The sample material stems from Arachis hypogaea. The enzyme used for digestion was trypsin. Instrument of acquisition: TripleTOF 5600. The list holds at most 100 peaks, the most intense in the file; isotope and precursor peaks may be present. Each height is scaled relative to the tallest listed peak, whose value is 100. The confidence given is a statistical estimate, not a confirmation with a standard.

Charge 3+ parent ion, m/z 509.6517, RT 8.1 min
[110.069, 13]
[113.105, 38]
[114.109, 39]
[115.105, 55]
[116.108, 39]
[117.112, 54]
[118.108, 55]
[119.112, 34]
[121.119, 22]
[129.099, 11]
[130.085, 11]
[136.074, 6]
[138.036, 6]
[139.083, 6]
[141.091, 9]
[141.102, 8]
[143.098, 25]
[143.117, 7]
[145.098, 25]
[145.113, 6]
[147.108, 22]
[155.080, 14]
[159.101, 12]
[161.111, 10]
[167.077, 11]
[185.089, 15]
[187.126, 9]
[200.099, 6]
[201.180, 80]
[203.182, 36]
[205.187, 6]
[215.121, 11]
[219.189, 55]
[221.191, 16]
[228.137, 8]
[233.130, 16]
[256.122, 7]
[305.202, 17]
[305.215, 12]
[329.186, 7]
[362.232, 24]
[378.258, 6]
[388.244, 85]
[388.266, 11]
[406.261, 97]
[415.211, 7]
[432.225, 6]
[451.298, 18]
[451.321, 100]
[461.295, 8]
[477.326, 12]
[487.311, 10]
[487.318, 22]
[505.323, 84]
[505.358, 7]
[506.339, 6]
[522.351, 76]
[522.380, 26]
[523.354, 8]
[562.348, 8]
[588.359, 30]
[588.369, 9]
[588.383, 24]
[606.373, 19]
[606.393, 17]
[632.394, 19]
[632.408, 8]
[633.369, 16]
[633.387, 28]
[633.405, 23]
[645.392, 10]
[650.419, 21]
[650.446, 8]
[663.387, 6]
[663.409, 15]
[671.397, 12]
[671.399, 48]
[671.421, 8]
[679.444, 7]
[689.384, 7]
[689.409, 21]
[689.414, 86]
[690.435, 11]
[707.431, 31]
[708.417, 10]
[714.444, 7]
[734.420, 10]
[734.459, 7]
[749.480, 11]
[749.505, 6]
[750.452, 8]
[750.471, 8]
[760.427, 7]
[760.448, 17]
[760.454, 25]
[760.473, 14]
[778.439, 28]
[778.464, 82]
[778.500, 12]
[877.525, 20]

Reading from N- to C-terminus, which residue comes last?
Lysine, symbol K.

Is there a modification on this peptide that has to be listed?
Yes, the following: an iTRAQ 8-plex tag on the N-terminus and an iTRAQ 8-plex tag on K9.

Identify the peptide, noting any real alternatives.
[iTRAQ8plex]-TVTTAVQAK[iTRAQ8plex] [near certain, 99%]

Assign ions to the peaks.
y1 = 451.321, y2 = 522.351, y3 = 650.419, y4 = 749.480, y6++ = 461.295, b1 = 406.261, b2 = 505.323, b3 = 606.373, b4 = 707.431, b5 = 778.464, b6 = 877.525, y3-H2O = 632.408, y3-NH3 = 633.387, b2-H2O = 487.318, b3-H2O = 588.369, b4-H2O = 689.414, b5-H2O = 760.448, a1 = 378.258, a2 = 477.326, a5 = 750.471, cleaved tag = 305.215, reporter ion = 113.105, reporter ion = 114.109, reporter ion = 115.105, reporter ion = 116.108, reporter ion = 117.112, reporter ion = 118.108, reporter ion = 119.112, reporter ion = 121.119, y2 M+1 = 523.354

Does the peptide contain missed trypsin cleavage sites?
No site was missed.

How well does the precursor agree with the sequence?
The calculated m/z equals 509.6502; accordingly, the error equals +2.8 ppm.

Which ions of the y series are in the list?
y1, y2, y3, y4 and y6.

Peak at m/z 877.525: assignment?
The peak at m/z 877.525 is b6: the first 6 residues (TVTTAV), charge 1+.